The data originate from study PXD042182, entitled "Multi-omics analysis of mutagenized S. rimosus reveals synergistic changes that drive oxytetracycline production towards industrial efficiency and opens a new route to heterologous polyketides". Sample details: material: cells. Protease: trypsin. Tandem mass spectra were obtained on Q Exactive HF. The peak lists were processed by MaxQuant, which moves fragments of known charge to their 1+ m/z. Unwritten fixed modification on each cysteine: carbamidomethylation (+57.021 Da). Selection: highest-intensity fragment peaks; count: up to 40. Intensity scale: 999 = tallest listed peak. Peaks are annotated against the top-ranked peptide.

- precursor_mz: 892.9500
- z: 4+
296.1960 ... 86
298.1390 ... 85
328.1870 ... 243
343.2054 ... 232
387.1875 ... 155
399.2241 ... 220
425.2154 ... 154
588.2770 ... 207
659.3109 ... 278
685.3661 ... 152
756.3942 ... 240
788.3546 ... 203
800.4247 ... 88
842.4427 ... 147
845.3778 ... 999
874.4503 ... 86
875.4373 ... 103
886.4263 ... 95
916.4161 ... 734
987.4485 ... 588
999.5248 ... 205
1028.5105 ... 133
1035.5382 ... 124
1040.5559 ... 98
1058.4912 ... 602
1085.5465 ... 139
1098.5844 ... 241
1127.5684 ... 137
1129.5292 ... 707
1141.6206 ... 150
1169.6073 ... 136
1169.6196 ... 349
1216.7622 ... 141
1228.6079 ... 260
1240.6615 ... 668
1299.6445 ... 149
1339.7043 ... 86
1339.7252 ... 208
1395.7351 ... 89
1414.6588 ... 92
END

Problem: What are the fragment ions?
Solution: 425.2154 is y3 +SYR, 588.2770 is y4 +Y, 659.3109 is y5 +A, 788.3546 is y6 +E, 845.3778 is y7 +G, 916.4161 is y8 +A, 987.4485 is y9 +A, 1058.4912 is y10 +A, 1129.5292 is y11 +A, 1228.6079 is y12 +V, 1299.6445 is y13 +A, 1414.6588 is y14 +D, 328.1870 is b3 +LVD, 399.2241 is b4 +A, 999.5248 is b10, 1098.5844 is b11 +V, 1169.6196 is b12 +A, 1240.6615 is b13 +A, 1339.7252 is b14 +V, 1141.6206 is a12

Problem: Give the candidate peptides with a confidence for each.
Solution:
- LVDAPFVEGAVAAVVTASTGADLDAVAAAAGEAYSYR (confidence 99%)